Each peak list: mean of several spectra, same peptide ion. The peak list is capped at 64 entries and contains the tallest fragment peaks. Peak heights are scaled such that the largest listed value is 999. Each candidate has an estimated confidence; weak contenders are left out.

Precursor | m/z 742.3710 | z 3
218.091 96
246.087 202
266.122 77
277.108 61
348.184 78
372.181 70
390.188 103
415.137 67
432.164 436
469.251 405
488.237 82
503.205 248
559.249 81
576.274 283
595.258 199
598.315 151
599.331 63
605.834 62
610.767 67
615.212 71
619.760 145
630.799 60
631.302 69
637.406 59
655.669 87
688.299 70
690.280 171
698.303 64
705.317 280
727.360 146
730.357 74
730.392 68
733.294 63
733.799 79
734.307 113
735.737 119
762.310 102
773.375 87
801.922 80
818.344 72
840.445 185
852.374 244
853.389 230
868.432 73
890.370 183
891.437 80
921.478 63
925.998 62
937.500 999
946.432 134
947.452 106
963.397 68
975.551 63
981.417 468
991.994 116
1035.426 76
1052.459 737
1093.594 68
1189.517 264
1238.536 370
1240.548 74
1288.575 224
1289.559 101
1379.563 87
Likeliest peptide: DQSFFHQLEGVPLELHSNK
Estimated probability: 0.99
PTMs: none | Formula: C100H149N27O31 | Calculated mass: 2224.0913 Da | Share of listed intensity explained: 32%
Assigned peaks:
mz,ion
937.500,y8
469.251,y8(2+)
1189.517,b10
1288.575,b11
595.258,b10(2+)
840.445,y7
890.370,b7
598.315,y5
727.360,y6
734.307,a6
762.310,b6
1289.559,b11 isotope
348.184,y3
1093.594,y10

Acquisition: The material is from Zea mays. MS2 fragmentation method: CID.